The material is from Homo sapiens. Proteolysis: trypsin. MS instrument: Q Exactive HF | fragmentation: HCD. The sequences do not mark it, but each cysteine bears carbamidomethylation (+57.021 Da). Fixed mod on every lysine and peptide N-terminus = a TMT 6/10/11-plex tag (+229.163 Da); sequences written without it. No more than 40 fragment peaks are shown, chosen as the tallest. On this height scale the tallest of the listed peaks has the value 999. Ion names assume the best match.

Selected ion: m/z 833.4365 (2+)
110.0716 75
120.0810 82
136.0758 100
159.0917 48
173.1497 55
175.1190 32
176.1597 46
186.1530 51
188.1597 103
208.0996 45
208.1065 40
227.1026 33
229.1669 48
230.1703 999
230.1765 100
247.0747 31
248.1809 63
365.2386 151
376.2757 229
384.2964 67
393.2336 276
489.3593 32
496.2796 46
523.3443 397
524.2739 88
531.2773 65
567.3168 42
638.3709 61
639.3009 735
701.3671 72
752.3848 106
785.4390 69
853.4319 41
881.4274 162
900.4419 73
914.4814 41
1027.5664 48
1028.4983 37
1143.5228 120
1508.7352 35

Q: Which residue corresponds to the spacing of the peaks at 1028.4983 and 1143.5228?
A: It works out to 115.0245, which fits aspartate (D) (residue mass 115.0269).

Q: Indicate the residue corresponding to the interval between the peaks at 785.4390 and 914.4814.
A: A gap of 129.0424 fits glutamate (E), residue mass 129.0426.

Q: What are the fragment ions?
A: 376.28 y1 +K, 523.34 y2 +F, 638.37 y3 +D, 785.44 y4 +F, 914.48 y5 +E, 1027.57 y6 +I, 393.23 b1 +Y, 524.27 b2 +M, 639.30 b3 +D, 752.38 b4 +I, 881.43 b5 +E, 1028.50 b6 +F, 1143.52 b7 +D, 365.24 a1, 496.28 a2, 853.43 a5, 247.07 MD internal, 120.08 F immonium, 136.08 Y immonium, 230.17 cleaved tag

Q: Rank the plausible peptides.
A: YMDIEFDFK (confidence 0.99)

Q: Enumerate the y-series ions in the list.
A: y1, y2, y3, y4, y5 and y6.

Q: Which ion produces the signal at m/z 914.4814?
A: At m/z 914.4814 the ion is y5, which denotes the last 5 residues (EFDFK), charge 1+.